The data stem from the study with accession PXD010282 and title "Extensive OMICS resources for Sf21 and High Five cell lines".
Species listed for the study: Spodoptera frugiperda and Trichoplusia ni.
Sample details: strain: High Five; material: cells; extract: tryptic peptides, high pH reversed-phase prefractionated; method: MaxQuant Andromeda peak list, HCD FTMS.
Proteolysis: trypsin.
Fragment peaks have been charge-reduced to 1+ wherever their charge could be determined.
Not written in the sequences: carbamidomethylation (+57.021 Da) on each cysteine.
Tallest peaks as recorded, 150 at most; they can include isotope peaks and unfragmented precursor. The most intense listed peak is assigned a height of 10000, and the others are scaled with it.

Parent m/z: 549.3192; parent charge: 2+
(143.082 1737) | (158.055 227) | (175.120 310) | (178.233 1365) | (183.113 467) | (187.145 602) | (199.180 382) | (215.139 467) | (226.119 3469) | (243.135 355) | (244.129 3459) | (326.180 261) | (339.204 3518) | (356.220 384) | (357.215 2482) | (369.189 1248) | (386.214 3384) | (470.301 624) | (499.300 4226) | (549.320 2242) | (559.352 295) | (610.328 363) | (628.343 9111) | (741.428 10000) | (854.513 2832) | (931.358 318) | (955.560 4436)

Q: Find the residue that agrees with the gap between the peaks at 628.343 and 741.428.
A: The spacing comes out at 113.085. That corresponds to leucine or isoleucine (L/I), residue mass 113.084.

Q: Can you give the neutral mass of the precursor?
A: Applying (m/z − 1.00728) × 2 yields 1096.624 Da.

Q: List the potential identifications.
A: [Carbamyl]-VTLLELPNR - high

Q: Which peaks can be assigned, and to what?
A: 175.120 -> y1, 386.214 -> y3, 499.300 -> y4, 628.343 -> y5, 741.428 -> y6, 854.513 -> y7, 955.560 -> y8, 143.082 -> b1, 244.129 -> b2, 357.215 -> b3, 470.301 -> b4, 369.189 -> y3-NH3, 610.328 -> y5-H2O, 226.119 -> b2-H2O, 339.204 -> b3-H2O, 549.320 -> precursor++, 187.145 -> TL-CO internal, 215.139 -> TL internal, 243.135 -> LE internal, 356.220 -> LLE internal

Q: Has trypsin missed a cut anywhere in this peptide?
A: No missed sites.

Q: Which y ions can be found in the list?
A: y1, y3, y4, y5, y6, y7 and y8.

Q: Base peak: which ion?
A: mz=741.428; ion=y6; description=the last 6 residues (LELPNR), charge 1+

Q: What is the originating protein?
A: Eukaryotic translation initiation factor 3 subunit B (LOC118264488, A0A2H1VIP1, Spodoptera frugiperda), residues 370 to 378; number of other genes with the same peptide: 1.